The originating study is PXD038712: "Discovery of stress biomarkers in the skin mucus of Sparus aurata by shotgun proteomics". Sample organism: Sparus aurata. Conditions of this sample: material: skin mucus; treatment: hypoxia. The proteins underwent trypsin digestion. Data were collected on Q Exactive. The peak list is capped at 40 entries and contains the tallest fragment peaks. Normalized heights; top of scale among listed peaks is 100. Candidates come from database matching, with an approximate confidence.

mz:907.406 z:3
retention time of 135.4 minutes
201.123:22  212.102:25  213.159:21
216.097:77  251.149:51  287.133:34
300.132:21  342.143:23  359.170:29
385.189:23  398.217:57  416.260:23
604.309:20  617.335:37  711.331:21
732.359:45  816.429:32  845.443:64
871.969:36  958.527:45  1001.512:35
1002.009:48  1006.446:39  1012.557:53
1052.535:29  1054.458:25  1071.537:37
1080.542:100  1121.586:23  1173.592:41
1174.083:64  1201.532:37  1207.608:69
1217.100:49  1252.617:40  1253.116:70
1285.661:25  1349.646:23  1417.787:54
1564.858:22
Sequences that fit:
1) NPFQQNM(+15.99)LSM(+15.99)SEC(+57.02)YILDNGGNKK | good, 90%
Elemental formula: C113H178N32O40S3 | Backbone bonds with an ion: 7 of 22 | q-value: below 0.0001 | Protein match: Scinderin like a (scinla, A0A671V506) | Species: Sparus aurata
Fragment ions: 212.102 b2 | 342.143 b3-NH3 | 359.170 b3 | 617.335 y6 | 732.359 y7 | 845.443 y8 | 958.527 y9 | 1121.586 y10